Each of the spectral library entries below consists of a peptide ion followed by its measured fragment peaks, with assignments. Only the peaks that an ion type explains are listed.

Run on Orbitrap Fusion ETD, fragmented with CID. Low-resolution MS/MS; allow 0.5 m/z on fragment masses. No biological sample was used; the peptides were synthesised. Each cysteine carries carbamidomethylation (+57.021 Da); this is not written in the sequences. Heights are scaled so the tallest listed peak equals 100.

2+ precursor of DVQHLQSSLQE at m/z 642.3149
258.04 | 13 [y2-18]; 276.09 | 20 [y2]; 389.16 | 12 [y3]; 476.21 | 12 [y4]; 504.89 | 26 [b9^2+];
535.33 | 8 [y9^2+]; 546.25 | 8 [y5-17]; 563.27 | 36 [y5]; 564.12 | 6 [y5 M+1]; 568.90 | 100 [b10^2+];
593.35 | 10 [b5]; 633.13 | 57 [precursor-18^2+]; 721.37 | 62 [b6]; 722.37 | 14 [b6 M+1]; 808.39 | 23 [b7];
877.38 | 9 [b8-18]; 895.41 | 19 [b8]; 990.50 | 22 [b9-18]; 1008.49 | 50 [b9]; 1009.50 | 15 [b9 M+1];
1136.54 | 13 [b10]
Confidence: 99%

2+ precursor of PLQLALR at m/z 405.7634
175.13 | 7 [y1]; 183.14 | 32 [a2]; 211.12 | 27 [b2]; 288.18 | 6 [y2]; 339.21 | 24 [b3];
359.21 | 18 [y3]; 396.44 | 48 [precursor-18^2+]; 452.28 | 8 [b4]; 472.31 | 32 [y4]; 473.30 | 5 [y4 M+1];
523.28 | 5 [b5]; 583.32 | 5 [y5-17]; 600.39 | 100 [y5]; 601.38 | 18 [y5 M+1]; 636.39 | 4 [b6];
713.42 | 15 [y6]
Confidence: 99%